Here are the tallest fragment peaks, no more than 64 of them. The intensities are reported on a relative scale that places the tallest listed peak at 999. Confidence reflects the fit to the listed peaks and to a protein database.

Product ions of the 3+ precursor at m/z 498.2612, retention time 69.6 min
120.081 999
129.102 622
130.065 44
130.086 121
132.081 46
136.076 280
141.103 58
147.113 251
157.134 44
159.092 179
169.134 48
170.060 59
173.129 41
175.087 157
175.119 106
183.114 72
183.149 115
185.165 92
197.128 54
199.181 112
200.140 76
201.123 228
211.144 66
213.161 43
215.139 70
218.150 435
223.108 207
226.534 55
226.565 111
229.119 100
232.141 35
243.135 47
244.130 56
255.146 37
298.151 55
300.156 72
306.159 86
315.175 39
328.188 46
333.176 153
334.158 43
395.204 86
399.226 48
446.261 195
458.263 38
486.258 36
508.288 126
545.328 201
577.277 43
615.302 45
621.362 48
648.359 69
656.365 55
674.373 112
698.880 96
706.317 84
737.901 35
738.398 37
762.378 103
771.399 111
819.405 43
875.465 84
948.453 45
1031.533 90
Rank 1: FWKDELEVLDAK
Match confidence: 0.99
Mods: none; Error: +0.6 ppm; Intensity explained: 63%; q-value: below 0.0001; Protein match: Beta-galactosidase (Ferpe_0848, H9UBS1); Residues: 512-523; Taxon: Fervidobacterium pennivorans; Neutral mass: 1491.762 Da; Cleavage: one end was not made by the enzyme
Assignments: 147.113 = y1; 218.150 = y2; 333.176 = y3; 446.261 = y4; 545.328 = y5; 674.373 = y6; 1031.533 = y9; 334.158 = b2; 577.277 = b4; 706.317 = b5; 819.405 = b6; 948.453 = b7; 129.102 = y1-H2O; 130.086 = y1-NH3; 200.140 = y2-H2O; 201.123 = y2-NH3; 656.365 = y6-H2O; 306.159 = a2; 185.165 = internal VL-CO; 213.161 = internal VL; 215.139 = internal EL-CO; 229.119 = internal EV; 243.135 = internal EL; 244.130 = internal KD; 300.156 = internal LDA; 328.188 = internal VLD; 399.226 = internal VLDA; 486.258 = internal KDEL; 120.081 = imm. F; 159.092 = imm. W

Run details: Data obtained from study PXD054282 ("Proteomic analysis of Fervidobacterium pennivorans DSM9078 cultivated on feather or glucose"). The sample comes from Fervidobacterium pennivorans DSM 9078. Sample details: strain: DSM 9078; genome: CP003260. Proteins were digested with trypsin. MS/MS acquired on Orbitrap Exploris 480.